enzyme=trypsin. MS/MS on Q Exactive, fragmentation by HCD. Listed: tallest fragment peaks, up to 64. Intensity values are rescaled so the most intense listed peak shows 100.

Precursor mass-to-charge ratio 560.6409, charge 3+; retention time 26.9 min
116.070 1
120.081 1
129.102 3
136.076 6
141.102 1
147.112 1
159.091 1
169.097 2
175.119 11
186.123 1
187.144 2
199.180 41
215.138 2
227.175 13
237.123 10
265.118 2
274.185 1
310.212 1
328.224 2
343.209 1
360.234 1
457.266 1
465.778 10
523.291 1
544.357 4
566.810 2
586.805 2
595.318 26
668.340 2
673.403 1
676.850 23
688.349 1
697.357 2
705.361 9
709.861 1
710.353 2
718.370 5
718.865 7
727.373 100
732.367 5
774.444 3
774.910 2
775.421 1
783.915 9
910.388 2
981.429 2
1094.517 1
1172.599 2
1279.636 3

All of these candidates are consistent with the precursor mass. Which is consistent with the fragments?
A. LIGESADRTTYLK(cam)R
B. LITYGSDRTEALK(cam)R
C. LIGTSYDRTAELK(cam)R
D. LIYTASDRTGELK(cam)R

The answer is LITYGSDRTEALK(cam)R, option B. How many b and y ions does each candidate match? 5 for A, 14 for B, 9 for C and 6 for D.

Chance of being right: 0.90
Assigned peaks:
y1	175.119
y2	360.234
y4	544.357
y5	673.403
y6	774.444
y7++	465.778
y8++	523.291
y9++	566.810
y10++	595.318
y11++	676.850
y12++	727.373
y13++	783.915
b2	227.175
b3	328.224
y2-NH3	343.209
y7-NH3++	457.266
y10-NH3	1172.599
y10-NH3++	586.805
y11-NH3++	668.340
y12-H2O++	718.370
y12-NH3++	718.865
y13-H2O++	774.910
b3-H2O	310.212
a2	199.180
int IT-CO	187.144
int IT	215.138
int TY-CO	237.123
int TY	265.118
immonium Y	136.076